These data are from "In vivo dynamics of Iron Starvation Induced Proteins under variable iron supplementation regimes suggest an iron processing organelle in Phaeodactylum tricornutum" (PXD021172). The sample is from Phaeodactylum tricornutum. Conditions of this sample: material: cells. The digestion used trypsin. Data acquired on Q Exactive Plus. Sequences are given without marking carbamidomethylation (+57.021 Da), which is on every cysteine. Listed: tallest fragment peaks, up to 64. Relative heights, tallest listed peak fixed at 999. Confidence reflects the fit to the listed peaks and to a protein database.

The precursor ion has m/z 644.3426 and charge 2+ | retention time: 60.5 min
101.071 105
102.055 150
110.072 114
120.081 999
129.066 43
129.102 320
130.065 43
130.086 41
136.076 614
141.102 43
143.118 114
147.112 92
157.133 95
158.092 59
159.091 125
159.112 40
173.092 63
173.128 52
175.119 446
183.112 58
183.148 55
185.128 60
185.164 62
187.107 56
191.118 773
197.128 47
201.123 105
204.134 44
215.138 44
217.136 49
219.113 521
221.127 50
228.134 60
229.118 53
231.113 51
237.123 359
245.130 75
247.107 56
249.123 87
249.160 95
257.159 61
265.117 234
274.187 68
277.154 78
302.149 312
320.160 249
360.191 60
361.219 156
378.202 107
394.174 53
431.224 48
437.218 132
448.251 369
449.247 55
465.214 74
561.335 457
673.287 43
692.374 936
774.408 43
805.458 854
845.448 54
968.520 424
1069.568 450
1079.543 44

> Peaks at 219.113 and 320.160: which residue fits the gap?
They sit 101.047 apart, and that matches threonine (T) (residue mass 101.048).

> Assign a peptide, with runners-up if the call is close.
{"AFTYLMLSSVR": "99%"}

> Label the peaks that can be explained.
120.081: immonium F | 136.076: immonium Y | 158.092: y1-NH3 | 159.112: int SV-CO | 173.128: int LS-CO | 175.119: y1 | 183.112: int LS-H2O | 187.107: int SV | 191.118: a2 | 201.123: int LS | 217.136: int LM-CO | 219.113: b2 | 221.127: int FT-CO | 231.113: int FT-H2O | 237.123: int TY-CO | 245.130: int LM | 247.107: int TY-H2O | 249.123: int FT | 249.160: int YL-CO | 257.159: y2-NH3 | 265.117: int TY | 274.187: y2 | 277.154: int YL | 302.149: b3-H2O | 320.160: b3 | 360.191: int TYL-H2O | 361.219: y3 | 378.202: int TYL | 431.224: y4-NH3 | 448.251: y4 | 465.214: b4-H2O | 561.335: y5 | 692.374: y6 | 805.458: y7 | 968.520: y8 | 1069.568: y9

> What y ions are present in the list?
y1, y2, y3, y4, y5, y6, y7, y8 and y9.

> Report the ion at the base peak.
m/z 120.081 represents immonium F, namely the immonium ion of phenylalanine.

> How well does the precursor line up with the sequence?
We calculate m/z 644.3419, so the error is +1.0 ppm.